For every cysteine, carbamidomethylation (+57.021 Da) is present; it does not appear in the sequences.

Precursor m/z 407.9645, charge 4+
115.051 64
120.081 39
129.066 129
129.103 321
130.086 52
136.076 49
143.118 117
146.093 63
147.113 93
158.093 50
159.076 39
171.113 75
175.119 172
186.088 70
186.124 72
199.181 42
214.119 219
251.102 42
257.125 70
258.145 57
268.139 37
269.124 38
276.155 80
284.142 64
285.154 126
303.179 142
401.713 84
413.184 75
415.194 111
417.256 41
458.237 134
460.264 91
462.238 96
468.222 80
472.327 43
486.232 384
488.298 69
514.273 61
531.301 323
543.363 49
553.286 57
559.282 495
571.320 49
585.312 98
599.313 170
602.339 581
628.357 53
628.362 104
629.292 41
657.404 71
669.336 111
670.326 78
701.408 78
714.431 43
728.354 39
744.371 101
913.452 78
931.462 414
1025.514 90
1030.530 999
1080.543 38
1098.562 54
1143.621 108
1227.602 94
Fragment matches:
175.119,y1 +R
303.179,y3 +GA
401.713,y7(2+)
931.462,y8 +E
1030.530,y9 +V
1143.621,y10 +I
415.194,b3 +ERE
486.232,b4 +A
599.313,b5 +I
1098.562,b9
1227.602,b10 +E
158.093,y1-NH3
629.292,y6-NH3
913.452,y8-H2O
269.124,b2-NH3
468.222,b4-H2O
1080.543,b9-H2O
458.237,a4
571.320,a5
Best candidate: EREAIVERDEVGAR
Conf.: very strong
Modified residues: none
Error: +0.7 ppm
Matched intensity: 40%
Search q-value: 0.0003
Order taken from the database: E1-E3, R8-D9, G12-A13

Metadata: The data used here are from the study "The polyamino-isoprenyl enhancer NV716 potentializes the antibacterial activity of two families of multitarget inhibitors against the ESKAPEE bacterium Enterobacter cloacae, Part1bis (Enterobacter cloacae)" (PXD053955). Species of origin: Enterobacter cloacae. Peptides were produced with trypsin as the protease. Acquired on Q Exactive Plus. Charge deconvolution was applied to those fragments whose charge was readable.